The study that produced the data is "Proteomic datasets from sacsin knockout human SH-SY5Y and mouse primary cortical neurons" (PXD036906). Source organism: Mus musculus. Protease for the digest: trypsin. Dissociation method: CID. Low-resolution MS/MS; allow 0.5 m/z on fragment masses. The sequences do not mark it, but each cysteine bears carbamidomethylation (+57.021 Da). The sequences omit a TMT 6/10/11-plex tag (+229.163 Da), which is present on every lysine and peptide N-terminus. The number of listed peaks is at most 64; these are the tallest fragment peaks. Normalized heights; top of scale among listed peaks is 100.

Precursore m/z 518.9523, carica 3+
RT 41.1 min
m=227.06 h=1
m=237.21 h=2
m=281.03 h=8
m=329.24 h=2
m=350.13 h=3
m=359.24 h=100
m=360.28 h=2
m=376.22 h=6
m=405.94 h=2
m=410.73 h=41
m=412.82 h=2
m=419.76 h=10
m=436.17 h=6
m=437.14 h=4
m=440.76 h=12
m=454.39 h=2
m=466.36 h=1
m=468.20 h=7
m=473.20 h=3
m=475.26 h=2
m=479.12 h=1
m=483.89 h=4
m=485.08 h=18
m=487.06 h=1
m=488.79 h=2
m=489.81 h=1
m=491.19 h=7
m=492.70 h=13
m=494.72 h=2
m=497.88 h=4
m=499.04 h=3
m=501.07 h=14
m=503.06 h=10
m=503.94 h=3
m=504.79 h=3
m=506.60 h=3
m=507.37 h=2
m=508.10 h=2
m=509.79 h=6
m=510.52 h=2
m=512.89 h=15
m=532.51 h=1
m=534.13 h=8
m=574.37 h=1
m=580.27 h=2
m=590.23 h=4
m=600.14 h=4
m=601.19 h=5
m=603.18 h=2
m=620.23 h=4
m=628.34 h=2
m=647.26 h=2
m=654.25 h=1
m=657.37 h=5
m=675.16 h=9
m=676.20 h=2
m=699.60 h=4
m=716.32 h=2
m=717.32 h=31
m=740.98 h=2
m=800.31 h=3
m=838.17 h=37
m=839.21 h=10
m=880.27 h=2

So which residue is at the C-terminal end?
Lysine, symbol K.

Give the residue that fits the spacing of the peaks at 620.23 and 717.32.
The residue mass of proline (P) is 97.05, which matches the gap of 97.09.

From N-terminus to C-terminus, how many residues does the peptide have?
It contains 10 residues.

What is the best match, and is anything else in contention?
SSGLTYPEDK
Confidence: 99%

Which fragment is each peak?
[(620.23, "y3"), (717.32, "y4"), (359.24, "y4++"), (880.27, "y5"), (440.76, "y5++"), (675.16, "b5"), (838.17, "b6"), (419.76, "b6++"), (468.20, "b7++"), (590.23, "b9++"), (473.20, "y2-H2O"), (410.73, "b6-H2O++"), (512.89, "p-H2O+++"), (676.20, "b5 iso1"), (839.21, "b6 iso1")]

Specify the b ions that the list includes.
b5, b6, b7 and b9.

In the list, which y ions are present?
y3, y4 and y5.